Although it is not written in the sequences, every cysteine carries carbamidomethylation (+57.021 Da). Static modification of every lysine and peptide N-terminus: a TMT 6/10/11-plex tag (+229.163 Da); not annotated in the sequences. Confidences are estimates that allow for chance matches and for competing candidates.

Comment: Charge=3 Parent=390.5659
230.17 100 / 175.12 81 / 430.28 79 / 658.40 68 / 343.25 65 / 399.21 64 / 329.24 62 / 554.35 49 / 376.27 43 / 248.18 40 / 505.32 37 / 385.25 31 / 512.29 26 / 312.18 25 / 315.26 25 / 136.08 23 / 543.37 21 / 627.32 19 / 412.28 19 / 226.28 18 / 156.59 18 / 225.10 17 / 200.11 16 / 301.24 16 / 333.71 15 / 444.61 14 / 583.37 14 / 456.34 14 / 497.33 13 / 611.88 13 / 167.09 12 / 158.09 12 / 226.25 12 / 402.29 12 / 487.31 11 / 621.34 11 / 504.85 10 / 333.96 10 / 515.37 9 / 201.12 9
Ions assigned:
156.59 → y2²⁺
158.09 → y1-NH3
175.12 → y1
200.11 → y3²⁺
201.12 → internal SL
225.10 → internal SH
230.17 → tag ion
312.18 → y2
315.26 → a1
343.25 → b1
399.21 → y3
402.29 → a2
412.28 → b2-H2O
430.28 → b2
512.29 → y4
515.37 → a3
543.37 → b3
627.32 → y5
658.40 → b4
What it could be:
#1 LSLDLSHR	high, 99%
Formula: C48[13C]4H89N14[15N]O15; Mass error: -0.7 ppm

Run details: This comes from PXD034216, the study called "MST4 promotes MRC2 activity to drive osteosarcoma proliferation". Species of origin: Homo sapiens. Sample details: strain: SaOS-2; material: osteosarcoma cells; tmt mix: MST4 overexpression and empty vector control, three replicates each. Peptides were generated by digestion with trypsin. Spectra from Orbitrap Fusion, fragmentation method HCD.